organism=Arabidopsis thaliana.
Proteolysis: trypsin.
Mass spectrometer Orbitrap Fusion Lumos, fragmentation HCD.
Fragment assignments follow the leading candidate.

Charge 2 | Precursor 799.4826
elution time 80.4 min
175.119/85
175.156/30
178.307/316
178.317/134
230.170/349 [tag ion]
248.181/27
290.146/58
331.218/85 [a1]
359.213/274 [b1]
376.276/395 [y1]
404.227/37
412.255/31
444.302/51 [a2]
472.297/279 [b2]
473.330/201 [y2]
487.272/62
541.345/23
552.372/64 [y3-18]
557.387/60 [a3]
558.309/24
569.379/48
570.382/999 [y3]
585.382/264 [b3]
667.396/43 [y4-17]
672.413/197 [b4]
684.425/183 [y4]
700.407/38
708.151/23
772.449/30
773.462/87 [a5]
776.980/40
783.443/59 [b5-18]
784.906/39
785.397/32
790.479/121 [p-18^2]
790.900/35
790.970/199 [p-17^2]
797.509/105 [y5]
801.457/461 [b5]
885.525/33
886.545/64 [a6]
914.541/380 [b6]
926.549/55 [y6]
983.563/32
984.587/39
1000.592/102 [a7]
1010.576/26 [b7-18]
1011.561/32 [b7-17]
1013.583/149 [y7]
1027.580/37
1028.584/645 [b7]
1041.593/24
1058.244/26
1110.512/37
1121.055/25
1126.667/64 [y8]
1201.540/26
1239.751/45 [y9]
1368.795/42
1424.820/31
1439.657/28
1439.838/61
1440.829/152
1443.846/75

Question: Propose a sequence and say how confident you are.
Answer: (tmt)-ELLSELNPPK(tmt), very strong, 99%

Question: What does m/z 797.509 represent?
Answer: Peak m/z 797.509 -> y5: the last 5 residues (LNPPK), charge 1+.

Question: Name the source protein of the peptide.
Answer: Probable 2-oxoacid dependent dioxygenase (GSL-OH, Q9SKK4), residues 322 to 331; the same sequence is also encoded elsewhere (other genes: 2).

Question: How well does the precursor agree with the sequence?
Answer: Computed m/z 799.4819, giving +0.9 ppm error.

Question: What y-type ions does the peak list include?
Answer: y1, y2, y3, y4, y5, y6, y7, y8 and y9.